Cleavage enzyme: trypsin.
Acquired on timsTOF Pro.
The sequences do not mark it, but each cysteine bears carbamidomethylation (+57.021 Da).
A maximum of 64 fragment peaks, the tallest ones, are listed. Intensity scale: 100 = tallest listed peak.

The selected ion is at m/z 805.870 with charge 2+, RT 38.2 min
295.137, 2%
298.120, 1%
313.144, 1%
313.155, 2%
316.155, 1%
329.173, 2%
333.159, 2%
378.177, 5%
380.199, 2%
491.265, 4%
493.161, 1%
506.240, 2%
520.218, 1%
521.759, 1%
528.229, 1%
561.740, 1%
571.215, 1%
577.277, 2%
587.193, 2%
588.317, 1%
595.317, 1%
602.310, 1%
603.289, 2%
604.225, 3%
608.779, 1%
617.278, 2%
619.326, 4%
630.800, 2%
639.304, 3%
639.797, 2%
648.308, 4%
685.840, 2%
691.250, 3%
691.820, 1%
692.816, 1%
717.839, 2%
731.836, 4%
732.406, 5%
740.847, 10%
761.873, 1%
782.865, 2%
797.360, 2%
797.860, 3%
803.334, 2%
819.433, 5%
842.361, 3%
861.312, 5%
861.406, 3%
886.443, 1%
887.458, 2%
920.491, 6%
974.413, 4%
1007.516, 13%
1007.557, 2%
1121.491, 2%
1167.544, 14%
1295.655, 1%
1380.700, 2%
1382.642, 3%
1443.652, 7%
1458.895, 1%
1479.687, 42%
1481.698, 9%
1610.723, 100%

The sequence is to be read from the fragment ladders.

Precursor at m/z 805.870 and 2+, hence neutral mass 1609.725 Da.

y ions in order from the C-terminus, measured from water plus a proton (19.018):
y ion 378.177: +359.159 = an unread stretch
y ion 491.265: +113.088 = L/I
y ion 619.326: +128.061 = Q
y ion 732.406: +113.080 = L/I
y ion 819.433: +87.027 = S
y ion 920.491: +101.058 = T
y ion 1007.516: +87.025 = S
y ion 1167.544: +160.028 = C(+57.02)
y ion 1382.642: +215.098 = a gap that may be N + T, or Q + S (this step gives no order)
y ion 1479.687: +97.045 = P
The whole peptide (MH+) lies 131.05 above the last y ion, matching M

The b ions, taken from the N-terminus, build up from a proton (1.007):
b ion 604.225: +603.218 = an unread stretch
b ion 691.250: +87.025 = S

What the steps support is MP<215.098>CSTSLQL<359.159>; they leave the rest open. L = Leu or Ile.

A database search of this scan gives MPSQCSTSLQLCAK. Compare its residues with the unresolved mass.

215.098 = SQ (calculated 215.091)
359.159 = C[+57.0215]AK (calculated 359.163)
Calculated mass 1609.726 Da; observed 1609.725 Da.

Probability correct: 0.99
Annotation: 1610.72 = precursor; 1479.69 = y13; 1167.54 = y10; 1007.52 = y9; 920.49 = y8; 861.31 = b8-H2O; 819.43 = y7; 732.41 = y6; 378.18 = y3; 619.33 = y5; 731.84 = y13-NH3 2+; 648.31 = y11 2+; 491.27 = y4; 974.41 = b9-H2O; 691.25 = b6; 604.23 = b5; 1382.64 = y12; 797.86 = precursor-NH3 2+ M+1; 639.30 = y11-H2O 2+; 587.19 = b5-NH3; 797.36 = precursor-NH3 2+; 639.80 = y11-NH3 2+; 691.82 = y12 2+; 298.12 = b3-H2O